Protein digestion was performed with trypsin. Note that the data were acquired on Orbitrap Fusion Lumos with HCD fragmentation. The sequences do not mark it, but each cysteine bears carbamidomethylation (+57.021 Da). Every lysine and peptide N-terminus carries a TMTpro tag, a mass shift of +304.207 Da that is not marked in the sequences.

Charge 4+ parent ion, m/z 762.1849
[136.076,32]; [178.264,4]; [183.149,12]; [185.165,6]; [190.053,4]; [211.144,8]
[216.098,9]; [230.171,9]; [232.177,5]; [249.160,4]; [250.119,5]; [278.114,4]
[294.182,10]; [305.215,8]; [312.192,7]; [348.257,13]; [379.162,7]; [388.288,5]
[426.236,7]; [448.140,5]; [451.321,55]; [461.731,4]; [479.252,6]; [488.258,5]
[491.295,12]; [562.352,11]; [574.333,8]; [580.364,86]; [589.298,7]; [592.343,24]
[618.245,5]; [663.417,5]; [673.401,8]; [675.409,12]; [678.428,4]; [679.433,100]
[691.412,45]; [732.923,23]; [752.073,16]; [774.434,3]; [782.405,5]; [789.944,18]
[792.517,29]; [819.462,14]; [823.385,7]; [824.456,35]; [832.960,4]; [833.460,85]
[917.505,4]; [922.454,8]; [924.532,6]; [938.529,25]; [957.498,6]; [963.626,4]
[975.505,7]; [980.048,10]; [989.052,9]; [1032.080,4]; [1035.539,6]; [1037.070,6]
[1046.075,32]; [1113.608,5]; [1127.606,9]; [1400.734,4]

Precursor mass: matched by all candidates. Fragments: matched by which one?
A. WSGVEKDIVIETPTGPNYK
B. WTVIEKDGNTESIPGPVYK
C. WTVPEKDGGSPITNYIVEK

Candidate C, WTVPEKDGGSPITNYIVEK. Matches among the b and y ions: 3 for A, 4 for B and 16 for C.

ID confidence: almost certain
Fragment annotation: 679.433 (y3), 580.364 (y2), 833.460 (b10(2+)), 451.321 (y1), 691.412 (b3), 824.456 (b10-H2O(2+)), 1046.075 (b14(2+)), 136.076 (imm(Y)), 792.517 (y4), 938.529 (b12(2+)), 592.343 (b2), 732.923 (b7(2+)), 789.944 (b9(2+)), 675.409 (b6(2+)), 491.295 (b1), 183.149 (internal PI-CO), 562.352 (y2-H2O), 294.182 (internal PIT-H2O), 980.048 (b13-H2O(2+)), 989.052 (b13(2+)), 1127.606 (b15(2+)), 216.098 (internal TN), 305.215 (whole tag), 211.144 (internal PI), 673.401 (b3-H2O), 574.333 (b2-H2O), 379.162 (internal TNY), 589.298 (internal PITNY), 426.236 (internal PITN), 312.192 (internal PIT), 1037.070 (b14-H2O(2+)), 250.119 (internal NY-CO), 663.417 (a3), 917.505 (b5), 278.114 (internal NY), 774.434 (internal PEKD)